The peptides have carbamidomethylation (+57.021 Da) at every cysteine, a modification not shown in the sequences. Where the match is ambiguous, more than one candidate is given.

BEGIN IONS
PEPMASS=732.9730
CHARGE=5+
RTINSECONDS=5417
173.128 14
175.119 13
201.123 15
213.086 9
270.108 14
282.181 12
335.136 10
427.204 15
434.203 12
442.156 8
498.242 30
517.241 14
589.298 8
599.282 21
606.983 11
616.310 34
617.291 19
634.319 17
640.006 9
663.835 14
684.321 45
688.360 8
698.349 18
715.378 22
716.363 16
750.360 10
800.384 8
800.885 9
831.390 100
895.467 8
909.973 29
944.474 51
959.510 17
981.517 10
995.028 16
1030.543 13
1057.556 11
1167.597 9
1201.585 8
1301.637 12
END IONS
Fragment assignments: y1 = 175.119 | y3 = 427.204 | y4 = 498.242 | y5 = 684.321 | y6 = 831.390 | y7 = 944.474 | y8 = 1057.556 | y11²⁺ = 663.835 | y14²⁺ = 800.384 | b2 = 201.123 | b21²⁺ = 1167.597 | b3-H2O = 282.181 | b11-H2O = 1301.637 | b12-H2O²⁺ = 715.378 | a2 = 173.128 | internal-PD = 213.086 | internal-DGP = 270.108 | y14²⁺ iso1 = 800.885
Possible sequences:
1) VTVEHPDK[Acetyl]LEEKFPQVAATGDGPDIIFWAHDR via the M+1 peak, more likely than not
2) VTVEHPDKLEEK[Acetyl]FPQVAATGDGPDIIFWAHDR via the M+1 peak, less likely
The site of the modification is ambiguous.
Taxon: Escherichia coli | Observed mass: 3659.829 Da (M+1 peak)

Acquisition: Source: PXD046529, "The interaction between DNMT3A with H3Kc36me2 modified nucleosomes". The biological material was derived from Homo sapiens. DNMT3A1(1-427):H3Kc36me2 nucleosome complex cross-linked with EDC/sulfo-NHS, high-MW SDS-PAGE bands excised, trypsin digested, StageTip desalted; EASY-Spray 50 cm C18 nanoLC, Orbitrap Fusion Lumos, DDA, HCD, high/high acquisition. The sample: material: recombinant DNMT3A1 (1-427) in complex with H3Kc36me2 nucleosomes; treatment: EDC/sulfo-NHS cross-linking; extract: gel bands above DNMT3A1 1-427, tryptic digest. Enzyme used for proteolysis: trypsin. The instrument was Orbitrap Fusion Lumos.